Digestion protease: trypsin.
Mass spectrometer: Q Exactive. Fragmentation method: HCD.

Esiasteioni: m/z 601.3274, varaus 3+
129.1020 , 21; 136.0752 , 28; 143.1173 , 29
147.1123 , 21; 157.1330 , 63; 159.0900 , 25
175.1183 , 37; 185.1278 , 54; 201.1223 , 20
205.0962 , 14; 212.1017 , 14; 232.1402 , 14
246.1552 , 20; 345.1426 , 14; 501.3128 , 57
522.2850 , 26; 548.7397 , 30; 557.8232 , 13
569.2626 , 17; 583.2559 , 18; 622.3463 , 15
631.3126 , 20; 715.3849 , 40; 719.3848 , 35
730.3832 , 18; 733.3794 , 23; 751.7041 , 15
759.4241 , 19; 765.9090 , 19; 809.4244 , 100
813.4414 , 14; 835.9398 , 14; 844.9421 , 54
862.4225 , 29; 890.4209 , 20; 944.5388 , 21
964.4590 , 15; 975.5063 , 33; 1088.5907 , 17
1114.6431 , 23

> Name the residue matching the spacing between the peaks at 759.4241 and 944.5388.
Observed difference: 185.1147. Matching residue: lysine (K) with carbamidomethylation. Residue mass: 185.1164.

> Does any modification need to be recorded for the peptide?
Yes. To report: carbamidomethylation on K9.

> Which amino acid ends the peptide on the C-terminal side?
Lysine, written K.

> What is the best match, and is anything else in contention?
IASTWEGIK[+57.0215]AAEVLEK, probable

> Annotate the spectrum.
129.1020: y1-H2O+; 147.1123: y1+; 157.1330: a2+; 159.0900: W immonium; 185.1278: b2+; 557.8232: y10++; 622.3463: y11++; 715.3849: y12++; 759.4241: y7+; 765.9090: y13++; 809.4244: y14++; 835.9398: y15-H2O++; 844.9421: y15++; 944.5388: y8+; 1114.6431: y10+